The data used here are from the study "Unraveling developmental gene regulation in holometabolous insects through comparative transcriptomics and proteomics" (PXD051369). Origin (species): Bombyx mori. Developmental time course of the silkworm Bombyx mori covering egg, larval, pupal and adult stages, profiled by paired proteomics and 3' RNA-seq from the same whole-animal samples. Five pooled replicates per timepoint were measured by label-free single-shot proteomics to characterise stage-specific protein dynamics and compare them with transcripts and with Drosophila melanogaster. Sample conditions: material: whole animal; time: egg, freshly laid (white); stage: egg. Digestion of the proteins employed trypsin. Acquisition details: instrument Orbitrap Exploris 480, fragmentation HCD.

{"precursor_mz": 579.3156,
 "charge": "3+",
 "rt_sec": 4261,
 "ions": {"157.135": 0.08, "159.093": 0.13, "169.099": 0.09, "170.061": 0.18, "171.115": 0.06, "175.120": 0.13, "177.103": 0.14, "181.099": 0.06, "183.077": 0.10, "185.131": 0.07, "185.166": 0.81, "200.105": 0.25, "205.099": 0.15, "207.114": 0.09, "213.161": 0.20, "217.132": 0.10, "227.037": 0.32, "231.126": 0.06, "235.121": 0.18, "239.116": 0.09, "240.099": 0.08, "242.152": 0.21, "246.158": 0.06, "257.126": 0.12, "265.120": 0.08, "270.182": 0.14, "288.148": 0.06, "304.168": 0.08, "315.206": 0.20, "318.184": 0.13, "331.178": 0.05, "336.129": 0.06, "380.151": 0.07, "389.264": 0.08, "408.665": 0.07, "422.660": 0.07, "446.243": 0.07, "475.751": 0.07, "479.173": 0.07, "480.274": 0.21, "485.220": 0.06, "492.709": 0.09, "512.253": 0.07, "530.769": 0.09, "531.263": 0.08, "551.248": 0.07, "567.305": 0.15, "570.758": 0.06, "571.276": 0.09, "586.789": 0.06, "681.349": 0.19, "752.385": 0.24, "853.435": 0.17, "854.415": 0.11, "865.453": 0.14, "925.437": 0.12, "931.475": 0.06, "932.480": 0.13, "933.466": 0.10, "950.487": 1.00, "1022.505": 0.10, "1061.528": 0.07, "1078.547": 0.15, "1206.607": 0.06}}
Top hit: LVGFLQQPTANSPHAR, probability 99%
Chemical formula: C77H122N24O22; Explained intensity: 59%; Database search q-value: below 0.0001; Precursor neutral mass: 1734.925 Da; Residues whose order the peaks leave open: L1-V2, F4-L5, P13-H14
What each peak is: 175.120 y1, 177.103 internal GF-CO, 185.166 a2, 205.099 internal GF, 213.161 b2, 235.121 internal PH, 242.152 internal LQ, 246.158 y2, 257.126 internal QQ, 270.182 b3, 304.168 internal VGF, 318.184 internal GFL, 446.243 internal GFLQ, 475.751 y9 2+, 480.274 y4, 530.769 y10-H2O 2+, 531.263 y10-NH3 2+, 567.305 y5, 681.349 y6, 752.385 y7, 853.435 y8, 932.480 y9-H2O, 933.466 y9-NH3, 950.487 y9, 1061.528 y10-NH3, 1078.547 y10, 1206.607 y11